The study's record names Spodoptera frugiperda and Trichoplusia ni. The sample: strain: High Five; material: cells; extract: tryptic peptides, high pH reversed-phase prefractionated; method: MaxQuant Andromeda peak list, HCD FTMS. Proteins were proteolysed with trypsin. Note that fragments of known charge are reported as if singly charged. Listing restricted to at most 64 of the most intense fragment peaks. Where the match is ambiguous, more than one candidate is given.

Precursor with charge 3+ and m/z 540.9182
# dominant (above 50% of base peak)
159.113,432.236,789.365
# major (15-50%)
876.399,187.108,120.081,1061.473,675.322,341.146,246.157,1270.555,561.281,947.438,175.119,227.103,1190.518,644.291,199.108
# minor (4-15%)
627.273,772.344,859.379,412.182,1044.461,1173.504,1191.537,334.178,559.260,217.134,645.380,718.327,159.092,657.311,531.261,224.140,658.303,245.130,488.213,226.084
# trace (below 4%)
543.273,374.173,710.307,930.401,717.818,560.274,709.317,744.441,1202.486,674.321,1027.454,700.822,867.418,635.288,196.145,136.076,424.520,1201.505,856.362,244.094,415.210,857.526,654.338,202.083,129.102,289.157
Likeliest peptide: SVFPENASNNEWAR, 99%
Modified residues: none; Theoretical neutral mass: 1619.7328 Da; Mass error: -0.0 ppm; Share of listed intensity explained: 89%; Backbone bonds with an ion: 12 of 13; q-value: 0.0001; Precursor neutral mass: 1619.733 Da; Order not fixed by the main ion series: S1-V2
Fragment matches: 175.119 = y1, 246.157 = y2, 432.236 = y3, 561.281 = y4, 675.322 = y5, 789.365 = y6, 876.399 = y7, 947.438 = y8, 1061.473 = y9, 1190.518 = y10, 644.291 = y11^2, 717.818 = y12^2, 187.108 = b2, 334.178 = b3, 560.274 = b5, 674.321 = b6, 415.210 = y3-NH3, 543.273 = y4-H2O, 657.311 = y5-H2O, 658.303 = y5-NH3, 772.344 = y6-NH3, 859.379 = y7-NH3, 930.401 = y8-NH3, 1044.461 = y9-NH3, 1173.504 = y10-NH3, 1270.555 = y11-NH3, 635.288 = y11-H2O^2, 709.317 = y12-NH3^2, 159.113 = a2, 199.108 = internal PE-CO, 202.083 = internal SN, 217.134 = internal FP-CO, 226.084 = internal EN-H2O, 227.103 = internal PE, 244.094 = internal EN, 245.130 = internal FP, 341.146 = internal PEN, 374.173 = internal FPE, 412.182 = internal PENA, 488.213 = internal FPEN, 120.081 = F immonium, 159.092 = W immonium